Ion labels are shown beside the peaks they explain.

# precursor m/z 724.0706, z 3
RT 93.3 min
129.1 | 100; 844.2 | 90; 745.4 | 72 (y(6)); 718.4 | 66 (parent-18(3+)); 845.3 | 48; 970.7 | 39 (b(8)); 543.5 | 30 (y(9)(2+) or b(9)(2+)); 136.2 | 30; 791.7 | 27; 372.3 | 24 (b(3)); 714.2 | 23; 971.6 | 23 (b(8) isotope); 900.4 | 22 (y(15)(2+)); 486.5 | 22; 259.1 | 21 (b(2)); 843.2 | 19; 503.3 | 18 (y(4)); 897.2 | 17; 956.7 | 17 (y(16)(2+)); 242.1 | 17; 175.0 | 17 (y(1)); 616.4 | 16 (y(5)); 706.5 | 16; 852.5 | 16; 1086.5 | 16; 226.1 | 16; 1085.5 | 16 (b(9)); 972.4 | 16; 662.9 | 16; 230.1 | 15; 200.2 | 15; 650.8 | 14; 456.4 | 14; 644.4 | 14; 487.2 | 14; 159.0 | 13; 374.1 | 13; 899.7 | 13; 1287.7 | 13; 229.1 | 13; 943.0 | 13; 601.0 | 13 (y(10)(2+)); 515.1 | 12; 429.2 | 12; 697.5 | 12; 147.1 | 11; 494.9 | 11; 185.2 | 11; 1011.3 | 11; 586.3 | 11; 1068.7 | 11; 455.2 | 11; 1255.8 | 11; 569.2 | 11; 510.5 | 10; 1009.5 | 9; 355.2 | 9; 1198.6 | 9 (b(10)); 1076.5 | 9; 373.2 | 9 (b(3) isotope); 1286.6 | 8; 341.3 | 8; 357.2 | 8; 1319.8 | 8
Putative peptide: EELLKQ[Deamidated]LDDLKVELSQLR [85%]
Modifications: deamidation on Q6; Elemental formula: C95H164N24O33; Precursor mass error: +0.3 ppm; Share of listed intensity explained: 32%; Bond coverage: 9 of 17; From protein: Large ribosomal subunit protein uL29 (Rpl35, Q6ZWV7); Location: 15-32; Neutral mass: 2169.190 Da

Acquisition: Material from Mus musculus was analysed. Experimental condition: strain: Swiss; material: brain synaptic membrane fraction; time: postnatal day 15; extract: co-immunoprecipitation, on-bead tryptic digest. The protease here was trypsin. Run on Orbitrap Fusion, fragmented with HCD. Expect fragment mass errors of up to 0.5 m/z.